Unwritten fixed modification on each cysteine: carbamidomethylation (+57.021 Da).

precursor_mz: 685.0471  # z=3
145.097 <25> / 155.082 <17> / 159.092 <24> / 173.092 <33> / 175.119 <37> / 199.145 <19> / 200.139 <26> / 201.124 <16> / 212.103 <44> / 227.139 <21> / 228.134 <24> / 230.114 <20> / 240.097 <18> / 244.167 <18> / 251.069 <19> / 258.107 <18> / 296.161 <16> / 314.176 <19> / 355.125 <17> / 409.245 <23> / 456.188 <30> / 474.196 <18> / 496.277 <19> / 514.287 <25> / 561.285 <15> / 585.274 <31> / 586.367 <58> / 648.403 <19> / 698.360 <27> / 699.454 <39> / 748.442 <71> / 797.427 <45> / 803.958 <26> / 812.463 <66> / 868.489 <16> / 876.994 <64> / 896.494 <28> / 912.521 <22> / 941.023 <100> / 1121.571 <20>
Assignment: ATGAEQEAQRAQLLGLIQR, probability 99%
Modifications: none
Calculated mass: 2052.1076 Da
Matched intensity: 58%
Backbone bonds with an ion: 9 of 18
Protein: GTPase IMAP family member 4 (GIMAP4, Q9NUV9)
Location: 193-211
Species: Homo sapiens
Order not shown by the fragments: A1-T2, E7-A8, Q9-L13, G15-Q18
Ions assigned: a2 (145.097), b2-H2O (155.082), b2 (173.092), y1 (175.119), b3-H2O (212.103), b3 (230.114), internal-EQ-H2O (240.097), internal-EQ (258.107), y5 (586.367), y11++ (648.403), y6 (699.454), y13++ (748.442), y14-NH3++ (803.958), y14++ (812.463), y15-NH3++ (868.489), y15++ (876.994), y16++ (912.521), y17++ (941.023)

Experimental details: Biological source: Homo sapiens. Digestion: trypsin. Method used for fragmentation: HCD.